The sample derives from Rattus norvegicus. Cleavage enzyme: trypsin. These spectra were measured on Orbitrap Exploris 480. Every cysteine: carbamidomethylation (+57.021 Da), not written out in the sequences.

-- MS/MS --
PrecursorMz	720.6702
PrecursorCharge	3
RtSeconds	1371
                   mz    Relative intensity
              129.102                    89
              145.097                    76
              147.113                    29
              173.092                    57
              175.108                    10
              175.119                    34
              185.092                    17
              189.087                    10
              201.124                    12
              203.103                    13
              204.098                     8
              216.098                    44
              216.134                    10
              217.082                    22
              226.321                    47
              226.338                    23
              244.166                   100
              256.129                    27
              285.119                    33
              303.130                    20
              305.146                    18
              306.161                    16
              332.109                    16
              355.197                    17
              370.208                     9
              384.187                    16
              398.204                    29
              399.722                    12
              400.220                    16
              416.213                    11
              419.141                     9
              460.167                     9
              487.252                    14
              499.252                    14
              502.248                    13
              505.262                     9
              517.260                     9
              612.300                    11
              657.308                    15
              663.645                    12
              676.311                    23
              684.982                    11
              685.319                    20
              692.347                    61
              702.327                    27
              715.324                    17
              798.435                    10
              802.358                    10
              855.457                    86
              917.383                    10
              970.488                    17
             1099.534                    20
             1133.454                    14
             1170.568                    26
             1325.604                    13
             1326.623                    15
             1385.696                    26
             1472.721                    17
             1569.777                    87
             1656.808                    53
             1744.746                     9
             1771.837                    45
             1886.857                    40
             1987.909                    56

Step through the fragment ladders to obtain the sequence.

The precursor m/z of 720.6702 at charge 3+ translates to a neutral mass of 2158.989 Da.

y ladder (C-terminus first), start = water + proton (19.018):
y1 147.113: +128.095 = K
y2 244.166: +97.053 = P
y4 502.248: +258.082 = a gap consistent with E + E
y ion 798.435: +296.187 = residues left unassigned
y ion 855.457: +57.022 = G
y ion 970.488: +115.031 = D
y ion 1099.534: +129.046 = E
y ion 1170.568: +71.034 = A
y ion 1385.696: +215.128 = a gap, perhaps K + S
y ion 1472.721: +87.025 = S
y ion 1569.777: +97.056 = P
y ion 1656.808: +87.031 = S
y ion 1771.837: +115.029 = a gap consistent with D
y ion 1886.857: +115.020 = D
y ion 1987.909: +101.052 = T
Step from the final y ion to the whole peptide (MH+): 172.09 = a gap, perhaps A + T

These singly charged ions give only part of the sequence: <172.09>TD<115.029>SPS<215.128>AEDG<296.187><258.082>PK.

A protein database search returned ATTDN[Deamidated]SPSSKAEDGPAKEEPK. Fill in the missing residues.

172.09 = AT (calculated 172.085)
115.029 = N[Deamidated] (calculated 115.027)
215.128 = SK (calculated 215.127)
296.187 = PAK (calculated 296.185)
258.082 = EE (calculated 258.085)
The whole peptide comes to 2158.987 Da, against 2158.989 measured.

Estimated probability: 0.85
Other candidates: ATTDNSPSSKAEDGPAKEEPK with an M+1 precursor [0.05]
Ion assignments for the leading candidate: 244.166 y2 | 129.102 y1-H2O | 1569.777 y15 | 855.457 y8 | 145.097 a2 | 173.092 b2 | 1987.909 y19 | 1656.808 y16 | 1771.837 y17 | 1886.857 y18 | 147.113 y1 | 256.129 b3-H2O | 1170.568 y11 | 1385.696 y13 | 217.082 internal TD | 1099.534 y10 | 970.488 y9 | 185.092 internal SP | 1472.721 y14 | 355.197 y3-H2O | 332.109 internal TDN[Deamidated] | 400.220 internal PSSK | 203.103 internal TT | 502.248 y4 | 399.722 y7^2 | 416.213 internal SKAE | 175.108 internal TT-CO | 189.087 internal TD-CO | 798.435 y7 | 216.134 internal SK | 419.141 internal TDN[Deamidated]S